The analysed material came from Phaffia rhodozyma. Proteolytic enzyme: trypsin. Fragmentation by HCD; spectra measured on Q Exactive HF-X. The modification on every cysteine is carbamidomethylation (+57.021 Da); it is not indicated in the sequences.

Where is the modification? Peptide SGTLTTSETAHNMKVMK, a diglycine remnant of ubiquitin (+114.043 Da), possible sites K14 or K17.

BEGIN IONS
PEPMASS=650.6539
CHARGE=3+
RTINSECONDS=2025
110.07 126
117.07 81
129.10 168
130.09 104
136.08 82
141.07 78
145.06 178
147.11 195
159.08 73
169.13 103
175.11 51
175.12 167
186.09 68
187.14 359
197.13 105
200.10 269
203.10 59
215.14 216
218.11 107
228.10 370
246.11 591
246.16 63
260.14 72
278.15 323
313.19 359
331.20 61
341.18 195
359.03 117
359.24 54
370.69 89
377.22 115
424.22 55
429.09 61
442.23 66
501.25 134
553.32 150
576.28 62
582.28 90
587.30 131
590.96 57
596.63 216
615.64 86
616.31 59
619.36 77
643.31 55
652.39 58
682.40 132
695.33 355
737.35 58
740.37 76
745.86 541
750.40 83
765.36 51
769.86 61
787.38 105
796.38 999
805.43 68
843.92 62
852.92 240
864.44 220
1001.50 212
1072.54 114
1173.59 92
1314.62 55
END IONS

K14 accounts for y1 at 147.11, y2 at 278.15 and y3 at 377.22, which K17 cannot do. The residue carrying it is K14: SGTLTTSETAHNMK(gg)VMK.

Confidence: secure
Peak assignments: {"y1": 147.11, "y2": 278.15, "y3": 377.22, "y4": 619.36, "y5": 750.40, "y6": 864.44, "y7": 1001.50, "y7++": 501.25, "y8": 1072.54, "y9": 1173.59, "y9++": 587.30, "y11++": 695.33, "y12++": 745.86, "y13++": 796.38, "y14++": 852.92, "b2": 145.06, "b3": 246.11, "y1-H2O": 129.10, "y1-NH3": 130.09, "y2-H2O": 260.14, "y12-NH3++": 737.35, "y14-H2O++": 843.92, "b3-H2O": 228.10, "b4-H2O": 341.18, "b5-H2O": 442.23, "a2": 117.07, "a3": 218.11, "internal GT-H2O": 141.07, "internal GT": 159.08, "internal TT-CO": 175.11, "internal TL-CO": 187.14, "internal TL-H2O": 197.13, "internal TT": 203.10, "internal TL": 215.14, "imm. H": 110.07}